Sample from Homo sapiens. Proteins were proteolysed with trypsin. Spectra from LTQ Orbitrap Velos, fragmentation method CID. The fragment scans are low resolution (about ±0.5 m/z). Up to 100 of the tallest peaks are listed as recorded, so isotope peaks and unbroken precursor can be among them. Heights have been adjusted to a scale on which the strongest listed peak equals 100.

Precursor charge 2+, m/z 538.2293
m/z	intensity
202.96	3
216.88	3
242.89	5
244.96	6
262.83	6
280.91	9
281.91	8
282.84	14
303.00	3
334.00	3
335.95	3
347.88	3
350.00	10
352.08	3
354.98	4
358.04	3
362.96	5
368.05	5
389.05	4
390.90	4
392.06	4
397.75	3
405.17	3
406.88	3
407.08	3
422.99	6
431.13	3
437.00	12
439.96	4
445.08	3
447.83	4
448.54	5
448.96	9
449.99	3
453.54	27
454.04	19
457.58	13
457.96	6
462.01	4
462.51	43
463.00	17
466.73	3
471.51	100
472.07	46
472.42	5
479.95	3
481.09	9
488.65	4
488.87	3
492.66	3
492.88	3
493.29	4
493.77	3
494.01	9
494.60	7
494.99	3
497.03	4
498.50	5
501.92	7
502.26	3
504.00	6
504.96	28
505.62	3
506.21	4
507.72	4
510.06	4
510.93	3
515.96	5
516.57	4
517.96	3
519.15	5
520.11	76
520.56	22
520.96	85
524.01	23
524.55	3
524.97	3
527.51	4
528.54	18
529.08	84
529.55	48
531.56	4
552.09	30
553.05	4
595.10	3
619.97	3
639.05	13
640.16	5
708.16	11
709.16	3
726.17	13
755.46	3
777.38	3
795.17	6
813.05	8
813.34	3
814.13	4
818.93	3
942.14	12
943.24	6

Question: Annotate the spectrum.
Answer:
202.96 a2+
244.96 y2-H2O+
350.00 y3+ or b3-H2O+
368.05 b3+
437.00 y4+
463.00 b4-H2O+
471.51 b9++
481.09 b4+
524.01 y5+
529.08 precursor-H2O++
552.09 b5+
553.05 b5+ iso1
595.10 y6+
639.05 b6+
640.16 b6+ iso1
708.16 y7+
709.16 y7+ iso1
726.17 b7+
795.17 b8-H2O+
942.14 b9+
943.24 b9+ iso1

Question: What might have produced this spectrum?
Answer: TEHLASSSED (99%)

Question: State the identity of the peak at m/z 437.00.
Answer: m/z 437.00, ion y4+, the last 4 residues (SSED), charge 1+.

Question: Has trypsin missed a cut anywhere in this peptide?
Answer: It has none.

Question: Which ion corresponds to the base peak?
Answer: m/z 471.51 represents b9++, namely the first 9 residues (TEHLASSSE), charge 2+.

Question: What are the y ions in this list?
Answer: y4, y5, y6 and y7.